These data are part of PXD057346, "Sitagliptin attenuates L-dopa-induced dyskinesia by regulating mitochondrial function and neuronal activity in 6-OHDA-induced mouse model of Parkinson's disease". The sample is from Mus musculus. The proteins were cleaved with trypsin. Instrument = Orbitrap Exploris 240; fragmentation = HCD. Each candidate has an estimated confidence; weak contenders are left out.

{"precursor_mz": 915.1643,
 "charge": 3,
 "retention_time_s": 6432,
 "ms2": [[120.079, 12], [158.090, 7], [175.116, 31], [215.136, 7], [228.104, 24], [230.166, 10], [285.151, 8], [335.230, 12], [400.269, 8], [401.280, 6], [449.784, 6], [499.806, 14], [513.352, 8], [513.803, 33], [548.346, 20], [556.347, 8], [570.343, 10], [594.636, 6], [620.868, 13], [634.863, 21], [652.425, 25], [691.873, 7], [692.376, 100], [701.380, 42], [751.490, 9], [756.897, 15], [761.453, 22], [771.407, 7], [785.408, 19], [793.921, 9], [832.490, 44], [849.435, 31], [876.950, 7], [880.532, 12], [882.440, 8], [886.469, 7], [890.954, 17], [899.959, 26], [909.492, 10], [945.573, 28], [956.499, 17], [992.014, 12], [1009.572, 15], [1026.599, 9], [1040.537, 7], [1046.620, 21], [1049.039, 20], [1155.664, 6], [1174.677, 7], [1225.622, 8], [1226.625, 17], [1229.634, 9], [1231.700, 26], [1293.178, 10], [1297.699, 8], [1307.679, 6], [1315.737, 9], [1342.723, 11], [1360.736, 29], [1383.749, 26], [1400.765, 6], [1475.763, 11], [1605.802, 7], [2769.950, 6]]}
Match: [TMT6plex]-GLLRVEELEDQ[Deamidated]GQTLANVFILR
Reliability: 0.99
Modifications: a TMT 6/10/11-plex tag on the N-terminus and deamidation on Q11 | Chemical formula: C119[13C]4H204N31[15N]O38 | Calculated mass: 2742.5119 Da | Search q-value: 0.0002 | Species: Mus musculus | Measured neutral mass: 2742.471 Da
Peak assignments:
120.08 → immonium F
158.09 → y1-NH3
175.12 → y1
215.14 → internal-TL
230.17 → cleaved tag
285.15 → internal-ANV
335.23 → b4++
400.27 → b2
401.28 → y3
513.35 → b3
513.80 → b7++
548.35 → y4
570.34 → b8++
634.86 → b9++
652.43 → b4-NH3
692.38 → b10++
751.49 → b5-NH3
756.90 → b11++
761.45 → y6
785.41 → b12++
832.49 → y7
849.44 → b13++
880.53 → b6-NH3
890.95 → b14-H2O++
899.96 → b14++
909.49 → precursor-NH3+++
945.57 → y8
956.50 → b15++
992.01 → b16++
1009.57 → b7-NH3
1026.60 → b7
1046.62 → y9
1049.04 → b17++
1174.68 → y10
1231.70 → y11
1342.72 → y12-H2O
1360.74 → y12
1383.75 → b10
1475.76 → y13